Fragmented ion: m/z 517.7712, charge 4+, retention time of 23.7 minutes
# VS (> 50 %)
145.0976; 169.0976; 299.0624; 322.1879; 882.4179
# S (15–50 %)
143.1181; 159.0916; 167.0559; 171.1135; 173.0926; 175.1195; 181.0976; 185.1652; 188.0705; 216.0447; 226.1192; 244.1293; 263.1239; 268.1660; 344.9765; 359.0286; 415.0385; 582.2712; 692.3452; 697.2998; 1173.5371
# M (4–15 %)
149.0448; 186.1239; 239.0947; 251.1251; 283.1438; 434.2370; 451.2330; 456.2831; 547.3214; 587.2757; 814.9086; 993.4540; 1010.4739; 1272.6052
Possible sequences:
- ATPAVLDKVYQGKDMEFR, 0.99
Molecular formula: C92H146N24O28S
Monoisotopic mass: 2067.0459 Da
Precursor error: +4.7 ppm
Intensity explained: 65%
Bonds covered: 11 of 17
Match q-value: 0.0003
Matched peaks:
| m/z | ion |
|---|---|
| 143.12 | AV-CO internal |
| 145.10 | a2 |
| 169.10 | PA internal |
| 171.11 | AV internal |
| 173.09 | b2 |
| 175.12 | y1 |
| 186.12 | GK internal |
| 226.12 | y3 2+ |
| 244.13 | DK internal |
| 268.17 | PAV internal |
| 322.19 | y2 |
| 451.23 | y3 |
| 456.28 | VLDK internal |
| 582.27 | y4 |
| 587.28 | y9 2+ |
| 692.35 | y11-NH3 2+ |
| 697.30 | y5 |
| 814.91 | y13 2+ |
| 882.42 | y7 |
| 993.45 | y8-NH3 |
| 1010.47 | y8 |
| 1173.54 | y9 |
| 1272.61 | y10 |

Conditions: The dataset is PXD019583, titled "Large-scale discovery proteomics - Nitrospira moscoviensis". The material is from Nitrospira moscoviensis. Experimental condition: strain: M-1; genome: NZ_CP011801.1; material: cells; medium: NOB mineral salts medium with nitrite; setting: membrane bioreactor, steady state; extract: membrane protein fraction (DDM solubilised). Digest: trypsin. What were the spectra measured on? Q Exactive.